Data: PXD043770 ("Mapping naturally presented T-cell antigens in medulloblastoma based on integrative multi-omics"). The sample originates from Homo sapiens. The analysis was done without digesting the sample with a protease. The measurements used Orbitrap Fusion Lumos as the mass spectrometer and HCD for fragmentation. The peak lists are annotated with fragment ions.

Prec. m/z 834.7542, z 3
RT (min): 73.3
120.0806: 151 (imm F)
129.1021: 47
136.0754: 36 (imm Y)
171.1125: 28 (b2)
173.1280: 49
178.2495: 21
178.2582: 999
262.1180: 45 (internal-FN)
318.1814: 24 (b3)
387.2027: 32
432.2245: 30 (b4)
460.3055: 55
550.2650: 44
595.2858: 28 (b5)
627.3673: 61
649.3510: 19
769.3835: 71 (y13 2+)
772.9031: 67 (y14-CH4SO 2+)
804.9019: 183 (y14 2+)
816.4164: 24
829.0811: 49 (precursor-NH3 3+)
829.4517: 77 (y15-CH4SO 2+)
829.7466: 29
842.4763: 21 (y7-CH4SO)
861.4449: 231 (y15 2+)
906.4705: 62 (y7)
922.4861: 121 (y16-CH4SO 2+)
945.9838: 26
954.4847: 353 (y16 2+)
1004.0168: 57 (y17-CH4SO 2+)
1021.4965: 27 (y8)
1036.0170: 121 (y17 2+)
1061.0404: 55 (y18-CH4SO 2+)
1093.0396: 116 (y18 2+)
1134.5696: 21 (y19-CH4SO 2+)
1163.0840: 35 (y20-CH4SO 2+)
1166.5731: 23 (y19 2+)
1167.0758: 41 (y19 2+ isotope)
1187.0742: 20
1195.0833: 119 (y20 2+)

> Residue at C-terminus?
E (glutamate).

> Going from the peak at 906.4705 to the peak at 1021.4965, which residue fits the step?
A residue mass of 115.0269, that of aspartate (D), matches the observed gap of 115.0260.

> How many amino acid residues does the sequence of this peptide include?
It contains 21 residues.

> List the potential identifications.
LGFNYWIASSRSVDLQTRIM[Oxidation]E
Chance of being right: 99%
Close rivals: -

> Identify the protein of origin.
Golgi membrane protein 1 (GOLM1, Q8NBJ4), residues 28 to 48.

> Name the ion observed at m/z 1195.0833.
For m/z 1195.0833, the assignment is y20 2+: the last 20 residues (GFNYWIASSRSVDLQTRIME), charge 2+.

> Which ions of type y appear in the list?
y7, y8, y13, y14, y15, y16, y17, y18, y19 and y20.